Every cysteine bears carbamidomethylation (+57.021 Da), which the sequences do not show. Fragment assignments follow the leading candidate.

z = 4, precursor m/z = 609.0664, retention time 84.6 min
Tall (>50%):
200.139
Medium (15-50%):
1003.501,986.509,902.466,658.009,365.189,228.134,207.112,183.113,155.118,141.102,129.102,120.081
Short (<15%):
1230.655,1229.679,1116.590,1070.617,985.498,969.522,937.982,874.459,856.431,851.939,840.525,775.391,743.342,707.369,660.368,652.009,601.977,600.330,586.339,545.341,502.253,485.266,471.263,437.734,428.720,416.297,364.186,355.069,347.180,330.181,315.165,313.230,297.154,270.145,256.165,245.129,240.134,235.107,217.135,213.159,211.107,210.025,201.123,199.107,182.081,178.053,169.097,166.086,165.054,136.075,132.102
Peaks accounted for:
y1 132.102
y3 416.297
y4 545.341
y5 660.368
y6 775.391
y7 874.459
y7++ 437.734
y8 1003.501
y8++ 502.253
y9 1116.590
y10 1229.679
y14++ 851.939
y15++ 902.466
y15+++ 601.977
y16++ 937.982
y17++ 986.509
y17+++ 658.009
b2 228.134
b3 315.165
y8-H2O 985.498
b2-NH3 211.107
b3-H2O 297.154
b13-NH3++ 707.369
a2 200.139
internal PA-CO 141.102
internal PA 169.097
internal IS-H2O 183.113
internal IS 201.123
internal SF-CO 207.112
internal FP-CO 217.135
internal SF 235.107
internal FP 245.129
internal PAT 270.145
imm(F) 120.081
Proposed peptide: NISFPATGCQKLIEVDDERKL [confident]
Modifications: only the fixed ones
Elemental formula: C105H173N29O35S
Monoisotopic mass: 2432.2370 Da
Mass error: -0.2 ppm
Explained intensity: 72%
Backbone bonds with an ion: 15 of 20
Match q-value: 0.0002
Protein match: Small ribosomal subunit protein eS6 (RPS6, P62753)
Location: 4-24
Neutral mass: 2432.236 Da
Order not fixed by the main ion series: N1-I2, G8-K11, R19-K20

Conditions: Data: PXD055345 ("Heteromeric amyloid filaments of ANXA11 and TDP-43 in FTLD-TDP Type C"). In terms of species, the sample is from Homo sapiens. Experimental condition: material: prefrontal cortex, sarkosyl-insoluble filament extract; clinical group: FTLD-TDP type C; extract: sarkosyl-insoluble, chymotrypsin digest; fraction: 4. The peptides come from proteins digested with chymotrypsin. The spectra come from Q Exactive Plus, and fragmentation was by HCD.